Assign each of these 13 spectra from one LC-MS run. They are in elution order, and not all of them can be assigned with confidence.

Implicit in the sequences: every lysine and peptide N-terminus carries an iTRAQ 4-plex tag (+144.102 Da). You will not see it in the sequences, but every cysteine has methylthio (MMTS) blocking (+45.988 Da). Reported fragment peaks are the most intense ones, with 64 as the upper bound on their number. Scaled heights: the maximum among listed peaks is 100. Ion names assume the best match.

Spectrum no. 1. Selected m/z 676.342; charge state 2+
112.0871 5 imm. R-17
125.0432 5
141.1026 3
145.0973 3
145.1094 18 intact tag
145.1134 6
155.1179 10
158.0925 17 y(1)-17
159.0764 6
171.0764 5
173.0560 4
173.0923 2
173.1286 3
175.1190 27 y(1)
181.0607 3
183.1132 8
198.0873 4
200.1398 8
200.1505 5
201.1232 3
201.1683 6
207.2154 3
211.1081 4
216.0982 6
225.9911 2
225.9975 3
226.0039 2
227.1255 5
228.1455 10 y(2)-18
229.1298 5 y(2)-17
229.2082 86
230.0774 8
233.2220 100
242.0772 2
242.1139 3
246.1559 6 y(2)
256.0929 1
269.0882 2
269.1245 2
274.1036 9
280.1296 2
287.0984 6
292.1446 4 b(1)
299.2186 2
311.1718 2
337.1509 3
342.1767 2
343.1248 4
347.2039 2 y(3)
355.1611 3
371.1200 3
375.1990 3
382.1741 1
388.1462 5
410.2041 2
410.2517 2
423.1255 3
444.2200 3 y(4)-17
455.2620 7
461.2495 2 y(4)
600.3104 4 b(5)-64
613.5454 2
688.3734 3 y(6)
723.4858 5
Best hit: M[Oxidation]VTGDNINTAR
Estimated probability: 90%
Molecular formula: C51[13C]3H94N17[15N]O20S | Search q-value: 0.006 | Residues the ladder does not order: V2-D5, N6-I7

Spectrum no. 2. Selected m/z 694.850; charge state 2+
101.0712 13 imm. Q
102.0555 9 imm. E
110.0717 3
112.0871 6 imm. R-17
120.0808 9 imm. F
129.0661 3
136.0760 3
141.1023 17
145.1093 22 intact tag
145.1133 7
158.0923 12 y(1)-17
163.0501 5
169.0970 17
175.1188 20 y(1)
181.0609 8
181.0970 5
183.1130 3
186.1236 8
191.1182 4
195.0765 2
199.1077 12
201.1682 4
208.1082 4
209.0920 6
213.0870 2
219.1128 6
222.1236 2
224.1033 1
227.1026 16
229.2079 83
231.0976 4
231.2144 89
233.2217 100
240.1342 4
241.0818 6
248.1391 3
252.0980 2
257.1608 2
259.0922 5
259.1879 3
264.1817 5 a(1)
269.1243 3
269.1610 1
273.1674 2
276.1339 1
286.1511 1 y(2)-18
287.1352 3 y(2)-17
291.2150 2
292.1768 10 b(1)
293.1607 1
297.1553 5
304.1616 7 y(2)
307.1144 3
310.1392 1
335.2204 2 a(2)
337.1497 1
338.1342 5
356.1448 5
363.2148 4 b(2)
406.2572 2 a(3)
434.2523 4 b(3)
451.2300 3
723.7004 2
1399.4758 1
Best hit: FAAPAQPEEER
Estimated probability: 90%
Molecular formula: C58[13C]3H93N16[15N]O20 | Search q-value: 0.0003 | Taxon: Mus musculus | Residues the ladder does not order: P4-E9

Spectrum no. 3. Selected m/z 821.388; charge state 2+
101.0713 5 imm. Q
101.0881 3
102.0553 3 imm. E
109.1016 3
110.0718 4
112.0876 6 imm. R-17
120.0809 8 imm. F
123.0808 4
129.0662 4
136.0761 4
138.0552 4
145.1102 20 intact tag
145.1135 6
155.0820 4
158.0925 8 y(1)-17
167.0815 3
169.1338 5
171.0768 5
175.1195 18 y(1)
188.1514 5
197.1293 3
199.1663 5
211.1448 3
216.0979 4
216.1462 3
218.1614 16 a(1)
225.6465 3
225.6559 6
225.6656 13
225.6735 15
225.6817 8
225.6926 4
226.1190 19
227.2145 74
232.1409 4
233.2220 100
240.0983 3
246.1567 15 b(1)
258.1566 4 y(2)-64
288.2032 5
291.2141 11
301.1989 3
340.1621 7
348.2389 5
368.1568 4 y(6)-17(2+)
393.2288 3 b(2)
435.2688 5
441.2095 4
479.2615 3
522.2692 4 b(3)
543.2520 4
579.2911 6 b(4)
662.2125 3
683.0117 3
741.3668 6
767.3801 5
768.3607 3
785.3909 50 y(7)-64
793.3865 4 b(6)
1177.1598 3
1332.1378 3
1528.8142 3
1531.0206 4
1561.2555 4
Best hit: TFEGVDPQNTSM[Oxidation]R
Estimated probability: 90%
Molecular formula: C65[13C]3H108N19[15N]O25S | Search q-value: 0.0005 | Taxon: Mus musculus | Residues the ladder does not order: V5-D6, P7-M12

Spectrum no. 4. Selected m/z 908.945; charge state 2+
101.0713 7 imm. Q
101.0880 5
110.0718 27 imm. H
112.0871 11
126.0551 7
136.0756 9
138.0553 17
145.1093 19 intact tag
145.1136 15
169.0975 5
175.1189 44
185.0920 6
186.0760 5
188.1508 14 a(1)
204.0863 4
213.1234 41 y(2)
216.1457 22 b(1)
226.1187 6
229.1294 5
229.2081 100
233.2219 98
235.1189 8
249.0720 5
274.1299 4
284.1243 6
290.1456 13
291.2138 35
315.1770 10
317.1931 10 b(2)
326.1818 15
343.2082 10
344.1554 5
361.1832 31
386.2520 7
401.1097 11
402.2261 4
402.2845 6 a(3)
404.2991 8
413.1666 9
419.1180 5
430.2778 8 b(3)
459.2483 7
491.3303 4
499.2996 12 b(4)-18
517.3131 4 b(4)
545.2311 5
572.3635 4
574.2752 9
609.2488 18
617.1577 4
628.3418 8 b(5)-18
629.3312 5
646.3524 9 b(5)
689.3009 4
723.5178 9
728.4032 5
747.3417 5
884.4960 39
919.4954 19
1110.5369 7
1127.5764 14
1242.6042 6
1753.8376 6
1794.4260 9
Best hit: ATLSEPGEEPQHPSPP
Estimated probability: 90%
Molecular formula: C76[13C]3H121N20[15N]O28 | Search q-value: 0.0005 | Taxon: Mus musculus | Residues the ladder does not order: P6-S14

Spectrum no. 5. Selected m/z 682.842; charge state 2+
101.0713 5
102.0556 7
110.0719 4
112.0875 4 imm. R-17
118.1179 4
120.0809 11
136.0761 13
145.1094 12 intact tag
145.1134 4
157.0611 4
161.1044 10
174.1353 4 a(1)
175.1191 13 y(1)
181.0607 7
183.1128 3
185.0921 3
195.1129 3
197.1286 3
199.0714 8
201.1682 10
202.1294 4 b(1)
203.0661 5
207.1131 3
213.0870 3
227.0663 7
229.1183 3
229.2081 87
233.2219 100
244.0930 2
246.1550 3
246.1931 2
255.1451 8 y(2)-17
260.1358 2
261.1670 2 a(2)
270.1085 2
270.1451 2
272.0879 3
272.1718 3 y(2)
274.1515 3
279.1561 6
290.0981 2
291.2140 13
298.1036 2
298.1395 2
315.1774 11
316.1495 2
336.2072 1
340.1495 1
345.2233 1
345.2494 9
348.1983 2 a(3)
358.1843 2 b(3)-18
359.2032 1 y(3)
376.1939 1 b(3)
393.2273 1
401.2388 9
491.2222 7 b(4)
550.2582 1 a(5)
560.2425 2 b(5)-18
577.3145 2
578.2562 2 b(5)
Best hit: GSSDSLDSLSPR
Estimated probability: 90%
Molecular formula: C52[13C]3H93N16[15N]O23 | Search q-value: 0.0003 | Taxon: Mus musculus | Residues the ladder does not order: L6-L9

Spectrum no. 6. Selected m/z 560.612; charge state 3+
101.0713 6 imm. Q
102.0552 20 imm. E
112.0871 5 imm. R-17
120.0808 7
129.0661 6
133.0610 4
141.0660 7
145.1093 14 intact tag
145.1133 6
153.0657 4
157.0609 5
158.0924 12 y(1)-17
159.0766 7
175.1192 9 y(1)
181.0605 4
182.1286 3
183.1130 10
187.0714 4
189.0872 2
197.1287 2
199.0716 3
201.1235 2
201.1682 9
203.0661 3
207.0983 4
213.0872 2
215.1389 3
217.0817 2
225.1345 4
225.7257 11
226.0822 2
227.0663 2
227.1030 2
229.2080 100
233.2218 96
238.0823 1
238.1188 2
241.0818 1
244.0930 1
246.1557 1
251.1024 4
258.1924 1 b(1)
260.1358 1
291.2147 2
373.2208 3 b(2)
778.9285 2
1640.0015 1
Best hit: IDESSLTGESDQVR
Estimated probability: 60%

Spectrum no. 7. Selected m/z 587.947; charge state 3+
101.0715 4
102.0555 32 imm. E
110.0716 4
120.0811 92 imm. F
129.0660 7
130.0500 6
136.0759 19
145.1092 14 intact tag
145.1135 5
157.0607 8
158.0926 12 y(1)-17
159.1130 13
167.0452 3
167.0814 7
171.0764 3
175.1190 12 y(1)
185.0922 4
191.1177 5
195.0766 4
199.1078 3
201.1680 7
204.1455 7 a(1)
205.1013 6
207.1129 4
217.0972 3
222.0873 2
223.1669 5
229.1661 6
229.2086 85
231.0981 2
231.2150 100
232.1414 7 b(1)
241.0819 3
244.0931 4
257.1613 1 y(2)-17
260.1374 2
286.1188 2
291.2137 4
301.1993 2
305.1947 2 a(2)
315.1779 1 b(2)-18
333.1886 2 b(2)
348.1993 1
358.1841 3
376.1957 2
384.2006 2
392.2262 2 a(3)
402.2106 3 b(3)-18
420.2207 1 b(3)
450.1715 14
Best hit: STSETTEEAFSSSVR
Estimated probability: 90%
Molecular formula: C69[13C]3H116N19[15N]O31 | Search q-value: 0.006 | Taxon: Mus musculus | Residues the ladder does not order: E4-V14

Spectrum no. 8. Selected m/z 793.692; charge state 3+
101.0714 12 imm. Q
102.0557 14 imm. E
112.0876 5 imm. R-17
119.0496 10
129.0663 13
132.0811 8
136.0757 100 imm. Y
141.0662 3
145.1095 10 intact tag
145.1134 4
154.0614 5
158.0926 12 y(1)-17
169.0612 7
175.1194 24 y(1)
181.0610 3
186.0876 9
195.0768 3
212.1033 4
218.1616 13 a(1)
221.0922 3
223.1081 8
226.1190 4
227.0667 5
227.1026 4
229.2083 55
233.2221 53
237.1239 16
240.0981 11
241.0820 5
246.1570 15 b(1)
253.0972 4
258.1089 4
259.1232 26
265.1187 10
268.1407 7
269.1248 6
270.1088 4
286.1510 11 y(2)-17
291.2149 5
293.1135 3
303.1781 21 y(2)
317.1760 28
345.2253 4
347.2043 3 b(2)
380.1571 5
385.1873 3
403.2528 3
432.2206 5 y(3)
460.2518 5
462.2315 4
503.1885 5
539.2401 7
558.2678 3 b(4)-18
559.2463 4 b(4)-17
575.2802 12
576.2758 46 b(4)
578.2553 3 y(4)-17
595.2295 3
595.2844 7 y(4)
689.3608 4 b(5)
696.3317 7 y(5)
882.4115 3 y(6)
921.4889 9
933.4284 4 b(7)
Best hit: TTNDLEDSYGQEWTYEQR
Estimated probability: 99%
Molecular formula: C99[13C]3H147N26[15N]O39 | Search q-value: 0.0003 | Taxon: Mus musculus | Residues the ladder does not order: N3-D4, E6-D7, S8-E12

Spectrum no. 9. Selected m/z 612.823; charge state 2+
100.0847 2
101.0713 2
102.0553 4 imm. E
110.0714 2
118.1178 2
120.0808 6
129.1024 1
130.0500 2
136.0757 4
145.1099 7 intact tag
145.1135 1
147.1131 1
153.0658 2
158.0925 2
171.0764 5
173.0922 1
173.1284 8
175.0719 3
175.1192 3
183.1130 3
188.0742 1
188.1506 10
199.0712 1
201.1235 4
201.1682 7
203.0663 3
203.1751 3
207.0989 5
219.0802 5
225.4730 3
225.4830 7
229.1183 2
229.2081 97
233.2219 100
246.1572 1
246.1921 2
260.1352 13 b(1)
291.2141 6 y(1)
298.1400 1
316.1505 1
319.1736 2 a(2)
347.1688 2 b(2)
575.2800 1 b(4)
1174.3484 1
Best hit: DSLDMEVK
Estimated probability: 90%
Molecular formula: C46[13C]6H89N11[15N]2O18S | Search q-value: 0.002 | Taxon: Mus musculus | Residues the ladder does not order: L3-D4, M5-V7

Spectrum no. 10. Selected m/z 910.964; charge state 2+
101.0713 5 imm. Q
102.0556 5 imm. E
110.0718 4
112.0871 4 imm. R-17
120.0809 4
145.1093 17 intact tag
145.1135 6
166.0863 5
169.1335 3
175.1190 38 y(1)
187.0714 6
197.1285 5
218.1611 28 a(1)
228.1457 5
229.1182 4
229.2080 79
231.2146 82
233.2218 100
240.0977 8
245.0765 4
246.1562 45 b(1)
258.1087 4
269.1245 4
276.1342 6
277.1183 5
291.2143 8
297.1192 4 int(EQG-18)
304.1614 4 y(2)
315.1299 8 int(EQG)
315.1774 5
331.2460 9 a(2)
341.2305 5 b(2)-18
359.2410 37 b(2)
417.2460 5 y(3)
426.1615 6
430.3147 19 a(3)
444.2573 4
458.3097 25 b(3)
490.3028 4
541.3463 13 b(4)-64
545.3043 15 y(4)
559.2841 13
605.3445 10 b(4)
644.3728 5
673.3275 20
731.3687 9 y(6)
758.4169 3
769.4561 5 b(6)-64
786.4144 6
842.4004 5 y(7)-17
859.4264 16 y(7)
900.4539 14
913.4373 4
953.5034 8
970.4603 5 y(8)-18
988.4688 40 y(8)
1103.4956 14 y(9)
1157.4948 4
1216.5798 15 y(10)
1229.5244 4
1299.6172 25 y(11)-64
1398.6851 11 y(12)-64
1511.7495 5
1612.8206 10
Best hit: TLVM[Oxidation]LDEQGEQLER
Estimated probability: 99%
Molecular formula: C73[13C]3H129N20[15N]O28S | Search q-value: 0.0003 | Taxon: Mus musculus | Residues the ladder does not order: G9-E10

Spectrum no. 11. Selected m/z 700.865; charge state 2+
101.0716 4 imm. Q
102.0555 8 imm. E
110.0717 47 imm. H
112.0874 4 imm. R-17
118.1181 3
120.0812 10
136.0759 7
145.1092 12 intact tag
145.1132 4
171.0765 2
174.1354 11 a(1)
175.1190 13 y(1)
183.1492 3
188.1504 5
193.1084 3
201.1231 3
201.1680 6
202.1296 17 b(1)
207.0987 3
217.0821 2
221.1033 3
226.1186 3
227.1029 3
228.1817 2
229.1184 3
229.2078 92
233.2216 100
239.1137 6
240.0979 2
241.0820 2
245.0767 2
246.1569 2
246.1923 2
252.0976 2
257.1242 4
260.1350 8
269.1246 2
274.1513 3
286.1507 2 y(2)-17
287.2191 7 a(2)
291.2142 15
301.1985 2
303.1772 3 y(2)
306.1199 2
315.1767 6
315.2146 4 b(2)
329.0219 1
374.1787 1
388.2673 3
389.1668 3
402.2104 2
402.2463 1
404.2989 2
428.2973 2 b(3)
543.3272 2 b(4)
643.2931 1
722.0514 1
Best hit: GIIDSTHTEQR
Estimated probability: 99%
Molecular formula: C55[13C]3H97N18[15N]O21 | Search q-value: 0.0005 | Taxon: Mus musculus | Residues the ladder does not order: S5-E9

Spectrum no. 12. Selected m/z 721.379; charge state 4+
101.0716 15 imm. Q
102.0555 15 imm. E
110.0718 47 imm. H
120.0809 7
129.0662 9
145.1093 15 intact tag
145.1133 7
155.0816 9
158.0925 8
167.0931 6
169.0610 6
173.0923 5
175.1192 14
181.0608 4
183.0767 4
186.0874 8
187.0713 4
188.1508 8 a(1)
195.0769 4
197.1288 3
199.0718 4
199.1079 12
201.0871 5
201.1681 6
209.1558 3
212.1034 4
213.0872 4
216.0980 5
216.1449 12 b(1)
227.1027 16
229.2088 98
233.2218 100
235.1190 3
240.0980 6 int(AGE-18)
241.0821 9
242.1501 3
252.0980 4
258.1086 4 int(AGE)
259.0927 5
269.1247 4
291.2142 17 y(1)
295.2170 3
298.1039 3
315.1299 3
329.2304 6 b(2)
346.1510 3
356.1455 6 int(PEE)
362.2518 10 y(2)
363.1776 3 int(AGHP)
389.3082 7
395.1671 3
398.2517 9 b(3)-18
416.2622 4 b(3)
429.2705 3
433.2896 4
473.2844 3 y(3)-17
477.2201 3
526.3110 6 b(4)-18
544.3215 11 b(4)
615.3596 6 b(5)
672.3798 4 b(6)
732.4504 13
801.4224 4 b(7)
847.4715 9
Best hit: ALSQAGEATAGHPEEATVIQAESQAK
Estimated probability: 90%
Molecular formula: C116[13C]6H200N34[15N]2O44 | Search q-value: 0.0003 | Taxon: Mus musculus | Residues the ladder does not order: A8-Q24

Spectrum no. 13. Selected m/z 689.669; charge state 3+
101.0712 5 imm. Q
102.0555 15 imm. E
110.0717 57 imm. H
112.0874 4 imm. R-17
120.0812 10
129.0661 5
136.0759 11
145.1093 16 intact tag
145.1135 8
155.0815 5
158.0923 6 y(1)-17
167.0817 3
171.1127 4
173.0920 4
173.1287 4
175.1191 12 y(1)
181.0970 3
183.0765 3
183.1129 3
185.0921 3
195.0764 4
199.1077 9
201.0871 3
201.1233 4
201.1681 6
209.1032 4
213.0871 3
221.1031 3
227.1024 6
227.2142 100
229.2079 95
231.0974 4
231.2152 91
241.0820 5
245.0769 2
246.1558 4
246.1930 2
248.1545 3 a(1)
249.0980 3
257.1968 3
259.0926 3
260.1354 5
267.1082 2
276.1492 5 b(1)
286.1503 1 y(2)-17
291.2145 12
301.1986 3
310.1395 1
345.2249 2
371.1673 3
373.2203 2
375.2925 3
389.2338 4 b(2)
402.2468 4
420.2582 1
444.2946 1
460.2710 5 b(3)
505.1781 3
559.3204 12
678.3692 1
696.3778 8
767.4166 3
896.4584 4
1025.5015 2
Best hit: MLAVDPEAPTEEEHAQR
Estimated probability: 90%
Molecular formula: C84[13C]3H139N24[15N]O31S | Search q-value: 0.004 | Taxon: Mus musculus | Residues the ladder does not order: V4-Q16
Further peaks fit a co-eluting peptide: VTVDHAEEATVGQAEEATVGQAEK [z=4] - 291.2145 y(1) | 345.2249 b(2) | 420.2582 y(2) | 444.2946 b(3) | 559.3204 b(4) | 696.3778 b(5) | 767.4166 b(6) | 896.4584 b(7) | 1025.5015 b(8)

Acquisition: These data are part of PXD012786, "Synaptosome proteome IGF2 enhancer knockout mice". The sample was prepared from Mus musculus. An enhancer in the IGF2 locus found hypomethylated in neurons of people with major psychosis was deleted in mice to test its role in dopamine function. Striatal synaptosomes from wild-type and Igf2 enhancer knockout mice (two pools of three mice per genotype) were compared by iTRAQ 4-plex quantitative proteomics. The enzyme used for digestion was trypsin. Instrument | Q Exactive.